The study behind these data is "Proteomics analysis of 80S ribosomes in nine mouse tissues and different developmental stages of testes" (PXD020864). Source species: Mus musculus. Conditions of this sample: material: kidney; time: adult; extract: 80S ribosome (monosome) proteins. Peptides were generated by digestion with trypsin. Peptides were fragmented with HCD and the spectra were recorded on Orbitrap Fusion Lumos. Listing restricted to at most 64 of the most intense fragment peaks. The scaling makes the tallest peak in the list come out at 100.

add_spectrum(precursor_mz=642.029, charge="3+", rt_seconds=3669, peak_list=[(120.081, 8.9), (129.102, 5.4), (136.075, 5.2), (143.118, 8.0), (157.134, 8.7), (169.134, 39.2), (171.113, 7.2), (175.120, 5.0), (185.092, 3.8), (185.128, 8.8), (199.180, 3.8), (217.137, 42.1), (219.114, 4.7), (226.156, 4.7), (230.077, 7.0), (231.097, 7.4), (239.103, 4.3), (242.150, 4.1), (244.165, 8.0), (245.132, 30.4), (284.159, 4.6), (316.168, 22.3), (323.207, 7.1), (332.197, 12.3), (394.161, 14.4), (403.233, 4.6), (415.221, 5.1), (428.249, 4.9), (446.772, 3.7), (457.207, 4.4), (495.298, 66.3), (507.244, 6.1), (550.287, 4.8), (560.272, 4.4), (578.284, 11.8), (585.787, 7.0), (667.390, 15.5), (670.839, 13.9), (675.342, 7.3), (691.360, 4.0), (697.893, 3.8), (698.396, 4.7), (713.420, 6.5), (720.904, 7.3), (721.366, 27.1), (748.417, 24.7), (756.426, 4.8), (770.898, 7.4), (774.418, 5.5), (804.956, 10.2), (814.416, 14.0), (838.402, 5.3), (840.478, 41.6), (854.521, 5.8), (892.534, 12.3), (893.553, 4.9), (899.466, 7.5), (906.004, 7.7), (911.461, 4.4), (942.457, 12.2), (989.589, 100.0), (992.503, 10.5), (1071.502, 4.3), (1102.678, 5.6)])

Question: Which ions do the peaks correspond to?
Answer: {"136.075": "Y immonium", "157.134": "internal-AI-CO", "175.120": "y(1)", "185.128": "internal-AI", "217.137": "a(2)", "226.156": "internal-PK", "231.097": "internal-TE", "245.132": "b(2)", "316.168": "b(3)", "323.207": "internal-PPK", "394.161": "internal-TEY", "415.221": "internal-AITE", "446.772": "y(8)++", "495.298": "y(9)++", "507.244": "internal-ITEY", "667.390": "y(6)", "697.893": "y(12)++", "698.396": "y(12)++ isotope", "748.417": "y(13)++", "804.956": "y(14)++", "840.478": "y(15)++", "892.534": "y(8)", "906.004": "y(16)++", "989.589": "y(9)", "1102.678": "y(10)"}

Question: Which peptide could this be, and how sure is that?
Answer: LMAITEYIPPKPAINPR
Conf.: very high
Lower-ranked matches: none found

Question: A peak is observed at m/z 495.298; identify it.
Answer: m/z 495.298 is labelled y(9)++, which refers to the last 9 residues (PPKPAINPR), charge 2+.